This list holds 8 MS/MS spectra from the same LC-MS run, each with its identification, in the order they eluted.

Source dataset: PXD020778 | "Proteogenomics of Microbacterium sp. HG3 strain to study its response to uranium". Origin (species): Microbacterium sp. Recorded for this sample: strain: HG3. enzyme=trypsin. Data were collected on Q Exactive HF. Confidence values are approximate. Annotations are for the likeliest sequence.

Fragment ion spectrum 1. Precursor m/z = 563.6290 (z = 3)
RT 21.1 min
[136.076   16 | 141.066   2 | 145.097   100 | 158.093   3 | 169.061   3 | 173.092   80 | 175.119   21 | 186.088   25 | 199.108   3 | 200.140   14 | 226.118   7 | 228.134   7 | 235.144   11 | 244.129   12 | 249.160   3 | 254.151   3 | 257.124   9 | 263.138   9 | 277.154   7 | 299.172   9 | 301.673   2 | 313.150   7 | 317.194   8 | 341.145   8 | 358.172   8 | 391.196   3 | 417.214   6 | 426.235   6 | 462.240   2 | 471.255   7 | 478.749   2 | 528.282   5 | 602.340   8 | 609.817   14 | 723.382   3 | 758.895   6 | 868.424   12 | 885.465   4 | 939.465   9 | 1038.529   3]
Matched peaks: [(175.119, "y1 +R"), (317.194, "y3 +AA"), (602.340, "y5 +RE"), (301.673, "y5++"), (885.465, "y8 +PAD"), (478.749, "y9++ +A"), (528.282, "y10++ +V"), (609.817, "y11++ +Y"), (723.382, "y13++ +NL"), (758.895, "y14++ +A"), (173.092, "b2 +TA"), (244.129, "b3 +A"), (358.172, "b4 +N"), (471.255, "b5 +L"), (158.093, "y1-NH3"), (868.424, "y8-NH3"), (939.465, "y9-NH3"), (1038.529, "y10-NH3"), (226.118, "b3-H2O"), (341.145, "b4-NH3"), (145.097, "a2"), (186.088, "AN internal"), (200.140, "NL-CO internal"), (228.134, "NL internal"), (235.144, "YV-CO internal"), (249.160, "LY-CO internal"), (257.124, "AAN internal"), (263.138, "YV internal"), (277.154, "LY internal"), (299.172, "ANL internal"), (391.196, "NLY internal"), (136.076, "immonium Y")]
Ranking:
* TAANLYVAPADREAAR: confident
Molecular formula: C72H117N23O24; Monoisotopic mass: 1687.8642 Da; Bonds covered: 10 of 15; Precursor neutral mass: 1687.865 Da

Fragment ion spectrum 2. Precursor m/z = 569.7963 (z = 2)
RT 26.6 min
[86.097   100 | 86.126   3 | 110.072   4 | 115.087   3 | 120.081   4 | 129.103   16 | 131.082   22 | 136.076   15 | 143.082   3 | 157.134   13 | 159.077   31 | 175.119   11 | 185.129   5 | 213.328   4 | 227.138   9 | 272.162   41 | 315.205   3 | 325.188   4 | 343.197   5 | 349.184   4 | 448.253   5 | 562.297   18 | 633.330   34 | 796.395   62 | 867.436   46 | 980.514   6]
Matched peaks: [(175.119, "y1 +R"), (349.184, "y3 +SS"), (448.253, "y4 +V"), (562.297, "y5 +N"), (633.330, "y6 +A"), (796.395, "y7 +Y"), (867.436, "y8 +A"), (980.514, "y9 +L"), (159.077, "b2 +SA"), (272.162, "b3 +L"), (343.197, "b4 +A"), (325.188, "b4-H2O"), (131.082, "a2"), (315.205, "a4"), (157.134, "AL-CO internal"), (185.129, "AL internal"), (86.097, "immonium L/I"), (136.076, "immonium Y")]
Ranking:
* SALAYANVSSR: confident
Molecular formula: C48H79N15O17; Monoisotopic mass: 1137.5778 Da; Bonds covered: 8 of 10; Precursor neutral mass: 1137.578 Da

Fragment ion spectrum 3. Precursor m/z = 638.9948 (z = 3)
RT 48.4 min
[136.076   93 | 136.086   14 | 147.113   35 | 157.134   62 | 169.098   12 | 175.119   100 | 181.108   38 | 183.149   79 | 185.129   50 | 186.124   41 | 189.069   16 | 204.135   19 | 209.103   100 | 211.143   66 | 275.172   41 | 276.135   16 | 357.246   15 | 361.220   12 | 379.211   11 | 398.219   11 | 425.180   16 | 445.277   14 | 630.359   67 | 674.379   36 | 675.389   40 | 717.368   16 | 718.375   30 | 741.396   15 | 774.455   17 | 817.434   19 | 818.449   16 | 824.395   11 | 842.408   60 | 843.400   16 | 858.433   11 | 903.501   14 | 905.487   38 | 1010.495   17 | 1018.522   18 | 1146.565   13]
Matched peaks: [(147.113, "y1 +K"), (204.135, "y2 +G"), (275.172, "y3 +A"), (445.277, "y5 +GL"), (630.359, "y7 +GQ"), (905.487, "y9 +FQ"), (398.219, "b3 +FIH"), (842.408, "b7"), (1010.495, "b9 +PA"), (186.124, "y2-H2O"), (741.396, "y8-NH3"), (824.395, "b7-H2O")]
Ranking:
* FIHTEVDPAFQGQGLAGK: fairly confident
Molecular formula: C87H131N23O26; Monoisotopic mass: 1913.9636 Da; Bonds covered: 8 of 17; Precursor neutral mass: 1913.963 Da

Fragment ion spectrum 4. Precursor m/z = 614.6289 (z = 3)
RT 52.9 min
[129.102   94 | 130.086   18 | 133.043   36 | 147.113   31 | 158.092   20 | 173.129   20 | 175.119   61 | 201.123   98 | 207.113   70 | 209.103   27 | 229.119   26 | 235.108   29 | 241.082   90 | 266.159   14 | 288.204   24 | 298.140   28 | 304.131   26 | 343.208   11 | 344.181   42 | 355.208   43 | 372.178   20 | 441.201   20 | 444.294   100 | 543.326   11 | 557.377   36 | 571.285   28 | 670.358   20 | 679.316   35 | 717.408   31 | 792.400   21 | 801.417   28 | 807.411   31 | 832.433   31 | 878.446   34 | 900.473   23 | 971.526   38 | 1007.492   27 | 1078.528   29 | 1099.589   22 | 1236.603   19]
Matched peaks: [(147.113, "y1 +K"), (355.208, "y3 +AH"), (571.285, "y5 +TD"), (670.358, "y6 +V"), (807.411, "y7 +H"), (878.446, "y8 +A"), (1007.492, "y9 +E"), (1078.528, "y10 +A"), (1236.603, "y12 +SA"), (792.400, "y15++ +ISF"), (372.178, "b3 +[Acetyl]-TDI"), (129.102, "y1-H2O"), (130.086, "y1-NH3"), (266.159, "y2-H2O"), (241.082, "b2-H2O"), (441.201, "b4-H2O"), (344.181, "a3")]
Ranking:
* [Acetyl]-TDISFSAAEAHVTDAHK: confident
Molecular formula: C79H120N22O29; Monoisotopic mass: 1840.8592 Da; Bonds covered: 11 of 16; Precursor neutral mass: 1840.865 Da

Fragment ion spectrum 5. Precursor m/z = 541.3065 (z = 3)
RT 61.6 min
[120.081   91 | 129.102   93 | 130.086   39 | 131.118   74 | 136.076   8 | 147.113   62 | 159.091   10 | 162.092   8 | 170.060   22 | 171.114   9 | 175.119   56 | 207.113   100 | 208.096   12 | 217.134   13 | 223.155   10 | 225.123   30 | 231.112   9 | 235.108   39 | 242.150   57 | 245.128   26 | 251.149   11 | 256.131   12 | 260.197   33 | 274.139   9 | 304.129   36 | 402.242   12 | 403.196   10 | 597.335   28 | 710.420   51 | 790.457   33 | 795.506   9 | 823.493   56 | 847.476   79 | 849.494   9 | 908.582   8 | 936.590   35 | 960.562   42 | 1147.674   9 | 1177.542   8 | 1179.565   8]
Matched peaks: [(175.119, "y1 +R"), (402.242, "y4 +GGL"), (790.457, "y7 +PYK"), (847.476, "y8 +G"), (960.562, "y9 +L"), (242.150, "b2 +IQ"), (225.123, "b2-NH3"), (256.131, "SSV-H2O internal"), (274.139, "SSV internal"), (120.081, "immonium F"), (136.076, "immonium Y")]
Ranking:
* IQFSSVLGPYKGGLR: fairly confident
Molecular formula: C75H120N20O20; Monoisotopic mass: 1620.8988 Da; Bonds covered: 6 of 14; Precursor neutral mass: 1620.898 Da

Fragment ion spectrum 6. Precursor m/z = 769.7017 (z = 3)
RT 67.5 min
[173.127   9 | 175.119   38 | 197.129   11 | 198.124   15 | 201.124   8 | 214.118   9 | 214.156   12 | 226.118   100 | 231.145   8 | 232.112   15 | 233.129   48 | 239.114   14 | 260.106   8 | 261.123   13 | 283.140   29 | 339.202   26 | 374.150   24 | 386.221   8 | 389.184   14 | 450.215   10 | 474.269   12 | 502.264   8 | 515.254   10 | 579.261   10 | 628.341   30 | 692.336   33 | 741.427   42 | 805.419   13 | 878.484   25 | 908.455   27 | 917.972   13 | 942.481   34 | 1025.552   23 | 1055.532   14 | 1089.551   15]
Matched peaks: [(175.119, "y1 +R"), (450.215, "y4 +AM[Oxidation]G"), (579.261, "y5 +E"), (692.336, "y6 +I"), (805.419, "y7 +L"), (942.481, "y8 +H"), (1089.551, "y9 +F"), (261.123, "b2 +YP"), (389.184, "b3 +Q"), (502.264, "b4 +I"), (515.254, "y5-CH4SO"), (628.341, "y6-CH4SO"), (741.427, "y7-CH4SO"), (878.484, "y8-CH4SO"), (1025.552, "y9-CH4SO"), (233.129, "a2"), (474.269, "a4"), (339.202, "PQI internal")]
Ranking:
* YPQISFEDTHFHLIEAM[Oxidation]GR: confident
Molecular formula: C104H151N27O31S; Monoisotopic mass: 2306.0790 Da; Bonds covered: 10 of 18; Precursor neutral mass: 2306.083 Da

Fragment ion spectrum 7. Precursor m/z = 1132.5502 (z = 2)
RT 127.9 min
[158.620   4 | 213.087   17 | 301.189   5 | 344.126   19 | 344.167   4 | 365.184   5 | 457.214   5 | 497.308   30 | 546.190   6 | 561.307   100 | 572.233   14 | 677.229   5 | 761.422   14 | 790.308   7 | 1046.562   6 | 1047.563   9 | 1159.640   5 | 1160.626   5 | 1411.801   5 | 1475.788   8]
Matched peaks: [(365.184, "y3 +M[Oxidation]AK"), (561.307, "y5 +PV"), (761.422, "y7 +SI"), (1046.562, "y10 +DAV"), (1159.640, "y11 +I"), (546.190, "b5"), (677.229, "b6 +M"), (790.308, "b7 +I"), (301.189, "y3-CH4SO"), (497.308, "y5-CH4SO"), (213.087, "DP internal"), (344.126, "PDM internal"), (344.167, "PVM[Oxidation] internal"), (457.214, "PDMI internal")]
Ranking:
* MSDPDMIDSIIDAVSIPVM[Oxidation]AK: fairly confident
Molecular formula: C96H162N22O34S3; Monoisotopic mass: 2263.0786 Da; Bonds covered: 8 of 20; Precursor neutral mass: 2263.086 Da

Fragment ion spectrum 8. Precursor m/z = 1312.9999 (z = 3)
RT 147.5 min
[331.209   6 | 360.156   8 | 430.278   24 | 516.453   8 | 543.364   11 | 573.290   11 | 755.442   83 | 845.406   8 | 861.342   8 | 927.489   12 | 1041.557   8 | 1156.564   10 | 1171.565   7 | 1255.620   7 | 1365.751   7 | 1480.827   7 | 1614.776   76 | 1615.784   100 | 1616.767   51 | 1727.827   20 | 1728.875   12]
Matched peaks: [(331.209, "y3 +VGR"), (430.278, "y4 +V"), (543.364, "y5 +I"), (755.442, "y7 +PD"), (927.489, "y9 +GD"), (1156.564, "y11 +DN"), (1255.620, "y12 +V"), (1614.776, "y15 +PFD"), (573.290, "b6"), (845.406, "b9 +SAN"), (360.156, "PFD internal"), (1615.784, "y15 13C")]
Ranking:
* STAAELSANPDLPLALVGDFNIIPFDVDNGDPDIVVGR: fairly confident
Molecular formula: C175H274N44O59; Monoisotopic mass: 3935.9793 Da; Bonds covered: 10 of 37; Precursor neutral mass: 3935.978 Da